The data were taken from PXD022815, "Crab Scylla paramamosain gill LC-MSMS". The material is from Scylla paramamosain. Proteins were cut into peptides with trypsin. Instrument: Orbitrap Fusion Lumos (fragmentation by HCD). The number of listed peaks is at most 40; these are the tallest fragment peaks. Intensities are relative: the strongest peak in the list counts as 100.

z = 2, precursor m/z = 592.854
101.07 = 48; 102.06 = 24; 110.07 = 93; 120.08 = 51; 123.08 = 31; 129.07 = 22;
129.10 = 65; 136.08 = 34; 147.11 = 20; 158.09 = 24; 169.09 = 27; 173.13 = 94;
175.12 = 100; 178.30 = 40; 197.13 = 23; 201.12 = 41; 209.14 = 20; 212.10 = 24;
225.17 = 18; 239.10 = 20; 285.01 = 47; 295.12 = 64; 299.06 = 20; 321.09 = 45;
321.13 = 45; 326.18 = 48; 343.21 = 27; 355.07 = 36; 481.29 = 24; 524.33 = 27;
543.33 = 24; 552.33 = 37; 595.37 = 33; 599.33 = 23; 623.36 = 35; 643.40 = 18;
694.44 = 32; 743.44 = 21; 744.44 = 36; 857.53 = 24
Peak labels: 175.12 y1, 343.21 y3, 543.33 y5, 201.12 b2, 158.09 y1-NH3, 326.18 y3-NH3, 173.13 a2, 101.07 immonium Q
Suggested sequence: TVQLTVTVPAR
Confidence: 0.99
Mods: none
Monoisotopic mass: 1183.6925 Da
Cleavages seen: 4 of 10
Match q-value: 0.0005
Protein match: Papilin (O3P69_006372, A0AAW0U5C0)
Location: 2094-2104
Observed mass: 1183.693 Da